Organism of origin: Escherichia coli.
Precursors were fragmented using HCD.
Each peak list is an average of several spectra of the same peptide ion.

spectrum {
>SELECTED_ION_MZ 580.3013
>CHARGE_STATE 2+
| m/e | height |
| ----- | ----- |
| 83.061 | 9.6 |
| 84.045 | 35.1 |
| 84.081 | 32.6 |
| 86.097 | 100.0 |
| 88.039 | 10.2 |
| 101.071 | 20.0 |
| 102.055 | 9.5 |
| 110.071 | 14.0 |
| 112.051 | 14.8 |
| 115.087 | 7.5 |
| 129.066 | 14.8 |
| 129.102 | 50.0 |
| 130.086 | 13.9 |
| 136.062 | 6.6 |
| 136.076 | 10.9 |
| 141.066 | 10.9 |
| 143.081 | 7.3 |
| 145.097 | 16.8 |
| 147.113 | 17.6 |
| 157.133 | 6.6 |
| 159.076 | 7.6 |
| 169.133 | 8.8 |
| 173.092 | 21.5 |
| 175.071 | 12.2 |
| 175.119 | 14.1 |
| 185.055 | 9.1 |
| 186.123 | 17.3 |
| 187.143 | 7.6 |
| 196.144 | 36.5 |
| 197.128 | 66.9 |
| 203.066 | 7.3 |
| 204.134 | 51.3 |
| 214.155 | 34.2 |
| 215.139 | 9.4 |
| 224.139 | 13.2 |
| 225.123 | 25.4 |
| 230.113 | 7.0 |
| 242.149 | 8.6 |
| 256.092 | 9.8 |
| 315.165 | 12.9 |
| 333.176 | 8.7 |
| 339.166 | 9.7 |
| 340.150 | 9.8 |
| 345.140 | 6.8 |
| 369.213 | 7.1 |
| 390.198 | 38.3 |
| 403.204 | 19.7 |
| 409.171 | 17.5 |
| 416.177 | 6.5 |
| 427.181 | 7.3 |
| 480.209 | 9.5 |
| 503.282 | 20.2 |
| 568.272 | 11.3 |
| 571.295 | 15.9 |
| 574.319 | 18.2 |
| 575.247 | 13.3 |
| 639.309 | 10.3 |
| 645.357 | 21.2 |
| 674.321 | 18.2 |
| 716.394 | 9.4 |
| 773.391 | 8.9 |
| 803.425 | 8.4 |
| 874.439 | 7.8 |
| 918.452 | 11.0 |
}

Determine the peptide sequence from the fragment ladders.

The neutral mass is 1158.588 Da for the 2+ precursor at m/z 580.3013.

y series, read from the C-terminus, beginning at water plus a proton (19.018):
y1 147.113: +128.095 = K
y2 204.134: +57.021 = G
y3 333.176: +129.042 = E
y4 390.198: +57.022 = G
y5 503.282: +113.084 = L/I
y6 574.319: +71.037 = A
y7 645.357: +71.038 = A
y8 716.394: +71.037 = A
y9 803.425: +87.031 = S
y10 918.452: +115.027 = D
Remainder from the last y ion to MH+: 241.14 = a mass that would fit L/I + Q

These steps get as far as (241.14 Da)DSAAALGEGK, leaving the gaps open. Each L may be isoleucine.

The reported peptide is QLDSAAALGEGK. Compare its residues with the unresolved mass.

QL accounts for the 241.14 gap (calc. 241.143).
The whole peptide comes to 1158.588 Da, against 1158.588 measured.

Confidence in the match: firm, 99%
Peak labels: immonium E-H2O 84.05, immonium K-NH3 84.08, immonium L/I 86.10, immonium D 88.04, a1+ 101.07, immonium E 102.06, int. AA-CO 115.09, y1-H2O+ 129.10, y1-NH3+ 130.09, int. SA-H2O 141.07, int. AA 143.08, y1+ 147.11, int. SA 159.08, int. DS-CO 175.07, int. DS-H2O 185.06, y2-H2O+ 186.12, int. DS 203.07, y2+ 204.13, a2+ 214.16, b2-H2O+ 224.14, b2-NH3+ 225.12, int. SAA 230.11, b2+ 242.15, y3-H2O+ 315.17, y3+ 333.18, b3-H2O+ 339.17, b3-NH3+ 340.15, int. DSAA 345.14, y4+ 390.20, b4-NH3+ 427.18, y5+ 503.28, b6-H2O+ 568.27, precursor-H2O++ 571.30, y6+ 574.32, b7-H2O+ 639.31, y7+ 645.36, y8+ 716.39, y9+ 803.43, y10+ 918.45